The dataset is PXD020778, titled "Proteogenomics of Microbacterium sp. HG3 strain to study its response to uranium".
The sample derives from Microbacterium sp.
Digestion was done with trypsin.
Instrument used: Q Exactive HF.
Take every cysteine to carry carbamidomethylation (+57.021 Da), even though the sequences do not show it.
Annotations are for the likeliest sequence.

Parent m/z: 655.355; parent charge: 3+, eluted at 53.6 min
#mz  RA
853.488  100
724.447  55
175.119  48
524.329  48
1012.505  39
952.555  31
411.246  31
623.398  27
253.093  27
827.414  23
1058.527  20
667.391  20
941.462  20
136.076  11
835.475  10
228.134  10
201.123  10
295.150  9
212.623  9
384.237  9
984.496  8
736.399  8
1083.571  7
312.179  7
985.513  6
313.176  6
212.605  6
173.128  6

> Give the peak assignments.
int(TV-CO) 173.128
y1 175.119
int(TV) 201.123
b2 228.134
y2-NH3 295.150
y2 312.179
b3 384.237
y3 411.246
y4 524.329
y5 623.398
b6 667.391
y6 724.447
b7 827.414
y7-H2O 835.475
y7 853.488
b8 941.462
y8 952.555
b9 1012.505

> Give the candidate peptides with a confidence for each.
1) VQRPSVCNAVETVLVHR | confident, 99%

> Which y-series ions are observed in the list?
y1, y2, y3, y4, y5, y6, y7 and y8.

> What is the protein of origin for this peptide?
Gamma-glutamyl phosphate reductase (proA, A0AAD4A0K4, Microbacterium maritypicum), residues 251 to 267 (not unique: other genes encoding it, 2).

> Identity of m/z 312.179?
m/z 312.179 is assigned as y2, that is, the last 2 residues (HR), charge 1+.

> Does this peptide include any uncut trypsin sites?
No missed cleavages.